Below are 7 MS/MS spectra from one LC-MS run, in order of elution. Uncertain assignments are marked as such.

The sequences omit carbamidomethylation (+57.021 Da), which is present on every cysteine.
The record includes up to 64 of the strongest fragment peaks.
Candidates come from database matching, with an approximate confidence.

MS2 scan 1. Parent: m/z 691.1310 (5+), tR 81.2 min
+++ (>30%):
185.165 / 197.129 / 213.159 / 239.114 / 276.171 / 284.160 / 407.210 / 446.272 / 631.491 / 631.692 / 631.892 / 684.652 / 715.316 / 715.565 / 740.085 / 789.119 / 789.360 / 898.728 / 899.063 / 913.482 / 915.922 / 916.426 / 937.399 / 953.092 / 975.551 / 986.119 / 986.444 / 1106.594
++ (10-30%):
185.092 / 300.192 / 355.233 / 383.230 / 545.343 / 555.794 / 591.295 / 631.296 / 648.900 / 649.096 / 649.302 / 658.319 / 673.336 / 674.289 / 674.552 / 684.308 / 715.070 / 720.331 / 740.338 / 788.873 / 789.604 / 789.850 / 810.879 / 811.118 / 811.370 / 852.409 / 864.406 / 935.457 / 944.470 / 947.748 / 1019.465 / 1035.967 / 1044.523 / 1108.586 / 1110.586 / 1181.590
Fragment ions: 446.272 -> y4 | 545.343 -> y5 +V | 913.482 -> y9 | 1044.523 -> y10 +M | 1181.590 -> y11 +H | 591.295 -> y11++ | 898.728 -> y23+++ | 953.092 -> y24+++ +Y | 986.119 -> y25+++ +V | 631.296 -> y27^5 +PV | 213.159 -> b2 +LV | 300.192 -> b3 +S | 185.165 -> a2 | 284.160 -> int. VSP | 383.230 -> int. VSPV | 631.491 -> y27^5 iso1 | 631.692 -> y27^5 iso2 | 631.892 -> y27^5 iso3 | 899.063 -> y23+++ iso1
Proposed peptides: {"LVSPVVYSQNSAHCMTFWYHMSGSHVGTLR": "90%"}

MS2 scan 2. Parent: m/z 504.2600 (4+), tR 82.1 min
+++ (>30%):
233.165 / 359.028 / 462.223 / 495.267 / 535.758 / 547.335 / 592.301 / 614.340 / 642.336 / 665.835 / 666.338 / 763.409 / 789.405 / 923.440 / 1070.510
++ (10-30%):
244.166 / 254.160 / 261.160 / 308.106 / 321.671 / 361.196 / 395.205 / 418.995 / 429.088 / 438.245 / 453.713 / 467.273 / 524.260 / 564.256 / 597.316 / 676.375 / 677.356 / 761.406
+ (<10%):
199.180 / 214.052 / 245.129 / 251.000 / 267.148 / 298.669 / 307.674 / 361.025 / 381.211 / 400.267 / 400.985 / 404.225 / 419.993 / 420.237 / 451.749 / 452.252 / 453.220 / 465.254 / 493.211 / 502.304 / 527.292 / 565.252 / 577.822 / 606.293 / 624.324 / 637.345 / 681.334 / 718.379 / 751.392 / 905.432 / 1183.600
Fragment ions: 244.166 -> y2 +PK | 400.267 -> y3 +R | 547.335 -> y4 +F | 676.375 -> y5 +E | 763.409 -> y6 +S | 923.440 -> y7 +C | 462.223 -> y7++ | 1070.510 -> y8 +F | 535.758 -> y8++ | 1183.600 -> y9 +L | 592.301 -> y9++ | 395.205 -> y9+++ | 665.835 -> y10++ +F | 905.432 -> y7-H2O | 453.220 -> y7-H2O++ | 453.713 -> y7-NH3++ | 666.338 -> b6-H2O | 233.165 -> int. FL-CO | 254.160 -> int. RP | 261.160 -> int. FL | 308.106 -> int. FC
Proposed peptides: {"[Acetyl]-RPPSGFFLFCSEFRPK": "90%"}

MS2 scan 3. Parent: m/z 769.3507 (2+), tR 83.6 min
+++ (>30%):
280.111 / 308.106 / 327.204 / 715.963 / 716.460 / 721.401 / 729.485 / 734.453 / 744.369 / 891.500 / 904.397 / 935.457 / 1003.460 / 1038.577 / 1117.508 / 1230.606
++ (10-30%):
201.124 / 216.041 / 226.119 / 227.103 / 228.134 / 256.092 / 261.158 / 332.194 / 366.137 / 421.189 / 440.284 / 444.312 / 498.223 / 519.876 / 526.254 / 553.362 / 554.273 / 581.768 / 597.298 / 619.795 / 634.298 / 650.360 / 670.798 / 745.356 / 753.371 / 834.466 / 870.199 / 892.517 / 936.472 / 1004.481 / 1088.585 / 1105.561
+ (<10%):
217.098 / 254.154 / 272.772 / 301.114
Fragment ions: 526.254 -> y4 | 597.298 -> y5 +A | 744.369 -> y6 +F | 904.397 -> y7 +C | 1003.460 -> y8 +V | 1117.508 -> y9 +N | 1230.606 -> y10 +L | 308.106 -> b2 +CF | 421.189 -> b3 +L | 634.298 -> b5 +NV | 280.111 -> a2 | 327.204 -> int. LNV
Proposed peptides: {"CFLNVCFAYTSR": "99%"}

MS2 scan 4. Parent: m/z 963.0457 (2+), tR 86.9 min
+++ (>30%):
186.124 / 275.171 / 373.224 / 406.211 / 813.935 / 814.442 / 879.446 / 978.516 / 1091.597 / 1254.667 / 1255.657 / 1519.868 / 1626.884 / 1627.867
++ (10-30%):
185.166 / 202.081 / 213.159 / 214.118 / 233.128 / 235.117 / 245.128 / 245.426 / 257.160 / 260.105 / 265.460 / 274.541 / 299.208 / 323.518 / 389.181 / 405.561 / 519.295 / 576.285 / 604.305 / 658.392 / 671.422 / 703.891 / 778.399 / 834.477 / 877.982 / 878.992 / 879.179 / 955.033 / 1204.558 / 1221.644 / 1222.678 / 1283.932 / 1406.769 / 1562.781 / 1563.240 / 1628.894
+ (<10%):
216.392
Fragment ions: 275.171 -> y2 +QK | 406.211 -> y3 +M | 519.295 -> y4 +I | 778.399 -> y6 +CV | 879.446 -> y7 +T | 978.516 -> y8 +V | 1091.597 -> y9 +I | 1254.667 -> y10 +Y | 1626.884 -> y13 +PFK | 813.935 -> y13++ | 877.982 -> y14++ +K | 299.208 -> b3 +LGK | 671.422 -> b6 +PFK | 834.477 -> b7 +Y | 1406.769 -> b12 | 703.891 -> b12++ | 1519.868 -> b13 +I | 257.160 -> y2-H2O | 389.181 -> y3-NH3 | 185.166 -> int. IV-CO | 186.124 -> int. GK | 213.159 -> int. IV | 245.128 -> int. PF | 260.105 -> int. CV | 373.224 -> int. KPF | 814.442 -> y13++ iso1
Proposed peptides: {"LGKPFKYIVTCVIMQK": "99%"}

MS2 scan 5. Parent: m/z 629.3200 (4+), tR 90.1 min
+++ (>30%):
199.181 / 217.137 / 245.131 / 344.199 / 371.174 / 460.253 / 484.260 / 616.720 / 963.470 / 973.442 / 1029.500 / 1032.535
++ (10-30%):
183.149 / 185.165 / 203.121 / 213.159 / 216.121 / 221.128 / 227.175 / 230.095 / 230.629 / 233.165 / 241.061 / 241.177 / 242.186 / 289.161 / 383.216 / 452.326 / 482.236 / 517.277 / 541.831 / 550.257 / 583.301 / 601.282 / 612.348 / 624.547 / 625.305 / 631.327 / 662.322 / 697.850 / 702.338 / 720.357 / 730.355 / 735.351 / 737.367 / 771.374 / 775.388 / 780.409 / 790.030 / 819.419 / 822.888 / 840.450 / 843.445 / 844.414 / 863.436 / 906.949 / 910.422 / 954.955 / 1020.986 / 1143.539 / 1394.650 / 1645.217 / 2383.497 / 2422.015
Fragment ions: 383.216 -> y3 +AHR | 583.301 -> y5 +AE | 730.355 -> y6 +F | 844.414 -> y7 +N | 1143.539 -> y10 +GQN | 963.470 -> y17++ | 245.131 -> b2 +IM | 344.199 -> b3 +V | 954.955 -> y17-NH3++ | 771.374 -> b7-H2O | 217.137 -> a2
Proposed peptides: {"IMVLMNSAFLHLGQNNFAEAHR with an M+1 precursor": "60%", "IMVLMNSAFLHLGQN[Deamidated]NFAEAHR": "15%", "IMVLMNSAFLHLGQ[Deamidated]NNFAEAHR": "10%"}

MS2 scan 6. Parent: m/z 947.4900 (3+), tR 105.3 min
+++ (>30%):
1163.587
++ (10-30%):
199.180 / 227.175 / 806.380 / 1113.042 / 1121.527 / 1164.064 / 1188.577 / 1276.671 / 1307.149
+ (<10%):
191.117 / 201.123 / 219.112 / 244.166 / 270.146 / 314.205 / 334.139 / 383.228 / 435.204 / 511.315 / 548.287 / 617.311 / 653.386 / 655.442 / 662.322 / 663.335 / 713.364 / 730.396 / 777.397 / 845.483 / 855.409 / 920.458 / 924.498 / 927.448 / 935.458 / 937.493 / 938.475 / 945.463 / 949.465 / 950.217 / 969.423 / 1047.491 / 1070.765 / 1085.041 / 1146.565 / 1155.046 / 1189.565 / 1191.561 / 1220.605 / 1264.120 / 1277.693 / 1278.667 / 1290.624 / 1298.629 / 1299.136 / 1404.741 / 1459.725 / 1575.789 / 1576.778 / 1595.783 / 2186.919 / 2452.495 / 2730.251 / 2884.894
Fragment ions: 435.204 -> y3 +CQK | 548.287 -> y4 +L | 662.322 -> y5 +N | 938.475 -> y7 +YI | 1188.577 -> y9 +SY | 1595.783 -> y13 | 1113.042 -> y19++ | 1163.587 -> y20++ +T | 1307.149 -> y23++ +SSL | 227.175 -> b2 +LL | 314.205 -> b3 +S | 1146.565 -> b21++ | 1155.046 -> y20-NH3++ | 1298.629 -> y23-NH3++ | 383.228 -> b4-H2O | 199.180 -> a2 | 201.123 -> int. LS | 1299.136 -> y23-NH3++ iso1
Proposed peptides: {"LLSSLTGSWSLVHNGVSYYINLCQK with an M+1 precursor": "75%", "LLSSLTGSWSLVHN[Deamidated]GVSYYINLCQK": "10%"}

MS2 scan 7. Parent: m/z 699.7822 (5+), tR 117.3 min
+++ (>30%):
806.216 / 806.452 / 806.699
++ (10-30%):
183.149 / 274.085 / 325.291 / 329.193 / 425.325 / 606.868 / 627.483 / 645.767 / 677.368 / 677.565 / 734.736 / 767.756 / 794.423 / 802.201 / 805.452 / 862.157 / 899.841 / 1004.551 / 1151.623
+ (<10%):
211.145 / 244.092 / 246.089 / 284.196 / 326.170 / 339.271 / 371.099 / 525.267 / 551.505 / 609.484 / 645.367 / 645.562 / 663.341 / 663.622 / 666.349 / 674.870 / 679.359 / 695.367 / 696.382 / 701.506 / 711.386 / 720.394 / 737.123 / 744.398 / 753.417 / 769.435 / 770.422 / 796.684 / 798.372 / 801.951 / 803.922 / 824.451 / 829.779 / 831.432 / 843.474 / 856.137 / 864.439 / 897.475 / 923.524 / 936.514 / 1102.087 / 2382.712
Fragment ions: 734.736 -> y19+++ | 767.756 -> y20+++ +V | 805.452 -> y21+++ +L | 862.157 -> y23+++ +GL | 899.841 -> y24+++ +I | 923.524 -> y25+++ +A | 1004.551 -> y27+++ +DQ | 274.085 -> b2 +[Acetyl]-AC | 794.423 -> y14-H2O++ | 936.514 -> b17-H2O++ | 246.089 -> a2 | 696.382 -> p-NH3^5 | 284.196 -> int. IGL | 326.170 -> int. PLD | 525.267 -> int. PLDQA
Proposed peptides: {"[Acetyl]-ACPLDQAIGLLVAIFHKYSGREGDKHTLSKK": "90%"}

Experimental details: Taxon: Homo sapiens. Cell lysates digested; phosphotyrosine peptides enriched by immunoprecipitation with anti-pTyr antibodies; single-shot label-free LC-MS/MS on a Q Exactive. Peptides were generated by digestion with trypsin. Fragmentation method: HCD.